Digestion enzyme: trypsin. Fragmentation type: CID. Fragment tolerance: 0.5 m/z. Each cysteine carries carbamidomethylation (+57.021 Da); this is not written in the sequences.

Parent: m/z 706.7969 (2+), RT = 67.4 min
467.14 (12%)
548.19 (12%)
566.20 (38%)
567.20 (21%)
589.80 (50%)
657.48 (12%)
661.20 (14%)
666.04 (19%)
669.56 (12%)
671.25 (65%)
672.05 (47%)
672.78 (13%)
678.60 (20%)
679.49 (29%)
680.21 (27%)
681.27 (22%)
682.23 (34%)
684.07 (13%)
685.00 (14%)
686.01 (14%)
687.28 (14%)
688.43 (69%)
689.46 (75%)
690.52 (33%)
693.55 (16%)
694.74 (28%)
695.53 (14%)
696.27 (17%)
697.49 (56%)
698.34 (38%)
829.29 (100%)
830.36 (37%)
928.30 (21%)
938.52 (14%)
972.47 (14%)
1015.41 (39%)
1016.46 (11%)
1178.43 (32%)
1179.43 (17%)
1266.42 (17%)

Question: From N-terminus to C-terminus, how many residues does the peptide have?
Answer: Residues: 11.

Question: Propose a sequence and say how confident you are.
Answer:
  SFYSVFDEMCK, probability 99%

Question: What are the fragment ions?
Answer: 467.14 b_4-H2O, 566.20 b_5-H2O, 567.20 y_4, 589.80 y_9²⁺, 682.23 y_5, 697.49 precursor-H2O²⁺, 829.29 y_6, 830.36 y_6 M+1, 928.30 y_7, 1015.41 y_8, 1016.46 y_8 M+1, 1178.43 y_9, 1179.43 y_9 M+1, 1266.42 b_10

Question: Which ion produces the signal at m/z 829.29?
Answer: You are looking at y_6 at m/z 829.29, which corresponds to the last 6 residues (FDEMCK), charge 1+.

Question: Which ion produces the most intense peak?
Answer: At m/z 829.29 the ion is y_6, which denotes the last 6 residues (FDEMCK), charge 1+.

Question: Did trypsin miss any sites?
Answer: The peptide contains none.